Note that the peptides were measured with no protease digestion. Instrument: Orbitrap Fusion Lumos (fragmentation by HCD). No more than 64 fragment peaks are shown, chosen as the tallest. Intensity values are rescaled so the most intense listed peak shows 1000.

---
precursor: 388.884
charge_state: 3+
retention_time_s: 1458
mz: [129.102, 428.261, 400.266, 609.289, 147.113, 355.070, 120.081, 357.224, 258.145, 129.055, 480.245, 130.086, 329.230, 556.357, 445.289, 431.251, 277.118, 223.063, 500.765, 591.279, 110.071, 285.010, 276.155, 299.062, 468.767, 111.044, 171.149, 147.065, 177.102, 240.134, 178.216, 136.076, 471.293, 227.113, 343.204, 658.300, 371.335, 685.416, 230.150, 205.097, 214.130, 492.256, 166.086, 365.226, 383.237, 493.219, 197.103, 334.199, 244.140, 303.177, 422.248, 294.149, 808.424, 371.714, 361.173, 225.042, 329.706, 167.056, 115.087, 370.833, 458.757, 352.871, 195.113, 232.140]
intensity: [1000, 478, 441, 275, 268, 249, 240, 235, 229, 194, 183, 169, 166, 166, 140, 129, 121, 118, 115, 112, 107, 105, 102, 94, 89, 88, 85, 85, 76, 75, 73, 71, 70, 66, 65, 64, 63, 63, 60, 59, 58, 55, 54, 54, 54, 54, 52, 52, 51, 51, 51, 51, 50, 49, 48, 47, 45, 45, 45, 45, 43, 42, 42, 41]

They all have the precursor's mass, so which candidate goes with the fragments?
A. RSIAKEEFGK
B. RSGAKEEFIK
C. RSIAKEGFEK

C
b and y ion matches: 9 for A, 2 for B and 11 for C.

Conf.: firm
Fragment matches: y1 (147.113) | y2 (276.155) | y4 (480.245) | y5 (609.289) | y7 (808.424) | b2 (244.140) | b3 (357.224) | b4 (428.261) | b5 (556.357) | b6^2+ (343.204) | b7^2+ (371.714) | y1-H2O (129.102) | y1-NH3 (130.086) | y2-H2O (258.145) | y5-H2O (591.279) | b2-NH3 (227.113) | b6-H2O^2+ (334.199) | b9-H2O^2+ (500.765) | a3 (329.230) | a4 (400.266) | imm F (120.081)